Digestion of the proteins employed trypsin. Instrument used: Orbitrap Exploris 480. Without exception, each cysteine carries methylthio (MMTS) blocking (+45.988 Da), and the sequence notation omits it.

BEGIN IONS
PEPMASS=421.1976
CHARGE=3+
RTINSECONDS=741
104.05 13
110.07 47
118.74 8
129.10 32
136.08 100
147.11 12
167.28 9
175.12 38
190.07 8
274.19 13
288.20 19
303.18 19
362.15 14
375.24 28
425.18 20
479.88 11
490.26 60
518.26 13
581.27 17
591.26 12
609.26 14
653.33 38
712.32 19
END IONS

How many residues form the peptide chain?
A total of 11 residues.

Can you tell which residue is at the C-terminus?
That is arginine (R).

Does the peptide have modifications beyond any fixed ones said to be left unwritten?
None.

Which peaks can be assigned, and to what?
y1 175.12
y2 288.20
y3 375.24
y4 490.26
y5 653.33
b4 425.18
b6 609.26
b6-H2O 591.26
a6 581.27
Imm-H 110.07
Imm-Y 136.08

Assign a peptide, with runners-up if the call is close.
AEHSPSYDSIR [confident]

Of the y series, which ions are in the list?
y1, y2, y3, y4 and y5.

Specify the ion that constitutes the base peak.
It is Imm-Y at m/z 136.08: the immonium ion of tyrosine.

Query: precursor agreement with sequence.
Theoretical m/z 421.1984; mass error -2.0 ppm.

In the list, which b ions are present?
b4 and b6.